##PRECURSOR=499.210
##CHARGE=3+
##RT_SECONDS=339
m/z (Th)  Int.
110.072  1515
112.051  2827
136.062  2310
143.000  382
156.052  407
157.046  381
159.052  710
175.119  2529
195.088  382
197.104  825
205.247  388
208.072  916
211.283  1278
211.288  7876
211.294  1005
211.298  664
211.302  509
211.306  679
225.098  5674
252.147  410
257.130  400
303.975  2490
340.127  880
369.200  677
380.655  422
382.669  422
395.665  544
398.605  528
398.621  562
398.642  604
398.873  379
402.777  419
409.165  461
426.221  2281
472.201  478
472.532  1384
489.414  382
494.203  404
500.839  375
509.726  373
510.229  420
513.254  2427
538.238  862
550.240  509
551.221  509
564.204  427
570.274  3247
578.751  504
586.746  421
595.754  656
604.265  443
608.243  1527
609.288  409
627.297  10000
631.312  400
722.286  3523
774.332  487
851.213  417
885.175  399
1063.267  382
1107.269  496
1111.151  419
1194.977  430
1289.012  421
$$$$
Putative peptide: SHDGPGGNM[Oxidation]GGSGGHR, probability 99%
PTMs: oxidation on M9; Elemental formula: C56H86N24O23S; Calculated monoisotopic mass: 1494.6018 Da; Explained intensity: 51%; Protein match: Serine/threonine-protein phosphatase 1 regulatory subunit 10 (Ppp1r10, Q80W00); Species: Mus musculus; Neutral mass: 1494.608 Da
Peak assignments:
m/z 110.07: Imm-H
m/z 175.12: y1
m/z 195.09: GH internal
m/z 197.10: a2
m/z 225.10: b2
m/z 257.13: y5++
m/z 340.13: b3
m/z 369.20: y3
m/z 426.22: y4
m/z 494.20: b5
m/z 513.25: y5
m/z 550.24: y12++
m/z 551.22: b6
m/z 570.27: y6
m/z 578.75: y13++
m/z 608.24: b7
m/z 609.29: y7-H2O
m/z 627.30: y7
m/z 722.29: b8
m/z 774.33: y8

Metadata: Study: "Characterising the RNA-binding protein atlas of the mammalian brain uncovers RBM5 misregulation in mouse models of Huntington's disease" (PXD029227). Species: Mus musculus. Experimental condition: material: brain hemisphere dissociated cells; genotype: wild type (R6/2 littermate); treatment: UV cross-linked (254 nm); extract: oligo(dT) pull-down of RNA-bound peptides; method: Q Exactive HF, C18 nanoLC, DDA. Digestion of the proteins employed trypsin. The spectra were recorded with HCD fragmentation.